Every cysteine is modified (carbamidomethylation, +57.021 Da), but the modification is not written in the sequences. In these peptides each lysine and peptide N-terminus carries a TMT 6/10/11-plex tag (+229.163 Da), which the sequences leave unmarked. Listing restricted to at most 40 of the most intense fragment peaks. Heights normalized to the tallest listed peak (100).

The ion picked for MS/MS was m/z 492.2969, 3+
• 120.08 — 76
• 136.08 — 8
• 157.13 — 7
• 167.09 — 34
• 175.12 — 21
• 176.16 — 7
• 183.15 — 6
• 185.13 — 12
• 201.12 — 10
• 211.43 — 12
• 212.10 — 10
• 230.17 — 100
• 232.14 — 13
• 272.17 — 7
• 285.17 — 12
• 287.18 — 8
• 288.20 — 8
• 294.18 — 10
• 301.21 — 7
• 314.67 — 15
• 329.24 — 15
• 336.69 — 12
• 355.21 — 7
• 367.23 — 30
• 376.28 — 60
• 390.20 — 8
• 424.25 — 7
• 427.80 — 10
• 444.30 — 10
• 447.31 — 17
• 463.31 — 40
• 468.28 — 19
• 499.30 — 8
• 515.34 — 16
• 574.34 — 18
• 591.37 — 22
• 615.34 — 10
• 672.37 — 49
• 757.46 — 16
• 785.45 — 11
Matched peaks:
120.08 F immonium
230.17 cleaved tag
287.18 y3-H2O^2
336.69 b4^2
367.23 b1
376.28 y1
463.31 y2
468.28 b2
574.34 y3-NH3
591.37 y3
615.34 b3
672.37 b4
757.46 a5
785.45 b5
Best candidate: HTFGLVQSK
Probability: 0.99
Theoretical neutral mass: 1473.8709 Da
Precursor error: -1.4 ppm
Cleavages seen: 8 of 8
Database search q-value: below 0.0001
From protein: Transmembrane protein 205 (Tmem205, Q91XE8)
Taxon: Mus musculus
Precursor neutral mass: 1473.869 Da
Order not fixed by the main ion series: none

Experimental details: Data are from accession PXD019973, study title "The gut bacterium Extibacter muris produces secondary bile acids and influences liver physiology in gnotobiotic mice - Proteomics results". The material is from Mus musculus. Sample conditions: material: liver. Peptides were produced with trypsin as the protease. The instrument was Q Exactive HF.